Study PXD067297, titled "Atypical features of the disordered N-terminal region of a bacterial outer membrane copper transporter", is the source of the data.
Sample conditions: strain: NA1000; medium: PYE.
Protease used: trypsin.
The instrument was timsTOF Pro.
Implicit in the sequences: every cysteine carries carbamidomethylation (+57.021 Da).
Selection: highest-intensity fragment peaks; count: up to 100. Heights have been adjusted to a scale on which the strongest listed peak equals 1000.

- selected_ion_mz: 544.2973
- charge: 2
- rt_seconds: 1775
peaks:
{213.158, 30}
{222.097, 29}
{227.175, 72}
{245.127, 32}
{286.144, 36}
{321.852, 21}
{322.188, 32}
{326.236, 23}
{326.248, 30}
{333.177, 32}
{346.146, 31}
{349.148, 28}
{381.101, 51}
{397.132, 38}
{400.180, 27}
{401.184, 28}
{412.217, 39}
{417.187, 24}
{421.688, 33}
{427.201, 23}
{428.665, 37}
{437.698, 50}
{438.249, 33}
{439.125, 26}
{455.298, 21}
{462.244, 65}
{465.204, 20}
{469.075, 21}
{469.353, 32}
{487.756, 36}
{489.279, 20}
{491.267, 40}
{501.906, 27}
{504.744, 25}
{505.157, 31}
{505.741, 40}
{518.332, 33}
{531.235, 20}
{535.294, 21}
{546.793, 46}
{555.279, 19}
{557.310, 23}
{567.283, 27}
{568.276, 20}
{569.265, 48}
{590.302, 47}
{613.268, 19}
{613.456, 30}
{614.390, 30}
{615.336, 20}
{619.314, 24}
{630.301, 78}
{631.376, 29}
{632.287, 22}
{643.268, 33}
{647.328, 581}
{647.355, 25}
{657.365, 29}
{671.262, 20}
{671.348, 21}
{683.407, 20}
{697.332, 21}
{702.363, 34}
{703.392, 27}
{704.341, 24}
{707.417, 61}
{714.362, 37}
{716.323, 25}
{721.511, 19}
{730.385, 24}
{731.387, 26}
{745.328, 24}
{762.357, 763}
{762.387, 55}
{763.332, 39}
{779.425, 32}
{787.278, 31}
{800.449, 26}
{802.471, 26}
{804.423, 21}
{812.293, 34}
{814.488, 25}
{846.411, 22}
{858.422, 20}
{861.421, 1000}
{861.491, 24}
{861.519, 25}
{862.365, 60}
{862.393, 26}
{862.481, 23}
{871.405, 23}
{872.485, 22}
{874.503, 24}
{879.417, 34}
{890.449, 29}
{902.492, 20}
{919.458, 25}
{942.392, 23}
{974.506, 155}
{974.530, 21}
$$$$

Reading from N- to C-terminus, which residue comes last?
Arginine, written R.

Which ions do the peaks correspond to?
462.24 is y4, 590.30 is y5, 647.33 is y6, 762.36 is y7, 861.42 is y8, 974.51 is y9, 487.76 is y9++, 227.18 is b2, 630.30 is y6-NH3, 745.33 is y7-NH3, 535.29 is precursor-H2O++, 213.16 is int. LV, 400.18 is int. VDGQ

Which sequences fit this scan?
LLVDGQVMGR
Confidence in the match: very strong

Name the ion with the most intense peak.
m/z 861.421, ion y8, the last 8 residues (VDGQVMGR), charge 1+.

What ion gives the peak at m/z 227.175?
m/z 227.175 is due to b2, that is, the first 2 residues (LL), charge 1+.

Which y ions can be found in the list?
y4, y5, y6, y7, y8 and y9.